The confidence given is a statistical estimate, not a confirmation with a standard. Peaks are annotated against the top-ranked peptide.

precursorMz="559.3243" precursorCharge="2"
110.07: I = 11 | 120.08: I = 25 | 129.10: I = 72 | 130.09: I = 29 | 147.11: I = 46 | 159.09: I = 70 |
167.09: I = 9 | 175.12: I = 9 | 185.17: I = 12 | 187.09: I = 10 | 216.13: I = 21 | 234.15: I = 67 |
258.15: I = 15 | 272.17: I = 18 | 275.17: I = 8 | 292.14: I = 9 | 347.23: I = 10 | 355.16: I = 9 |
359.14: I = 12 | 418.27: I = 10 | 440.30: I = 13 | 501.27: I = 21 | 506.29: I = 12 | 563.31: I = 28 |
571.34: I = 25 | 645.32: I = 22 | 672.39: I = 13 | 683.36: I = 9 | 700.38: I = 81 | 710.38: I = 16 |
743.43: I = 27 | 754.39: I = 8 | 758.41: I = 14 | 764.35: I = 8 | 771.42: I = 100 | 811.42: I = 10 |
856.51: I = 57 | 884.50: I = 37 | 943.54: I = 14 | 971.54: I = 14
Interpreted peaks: b7 (771.42), b6 (700.38), y1-H2O (129.10), y2 (234.15), a8 (856.51), y1 (147.11), b8 (884.50), y1-NH3 (130.09), a7 (743.43), b5 (571.34), y2-H2O (216.13), b9 (971.54), a9 (943.54), a6 (672.39), b4 (440.30), y3 (347.23), y4 (418.27), b6-NH3 (683.36), b7-NH3 (754.39)
Call: RIVAMEALSK
Reliability: 80%
Close rivals: RLVAMEALSK (20%)
These differ only by I and L, which have the same mass.
Measured neutral mass: 1116.634 Da

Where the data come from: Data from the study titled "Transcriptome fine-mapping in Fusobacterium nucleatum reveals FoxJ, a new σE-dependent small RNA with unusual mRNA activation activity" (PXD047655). The analysed material came from Fusobacterium nucleatum subsp. nucleatum ATCC 23726. Recorded for this sample: strain: ATCC 23726; material: cells; genome: NZ_CP028109.1. The proteins had been digested by trypsin. Precursors were fragmented using HCD; instrument: Orbitrap Fusion.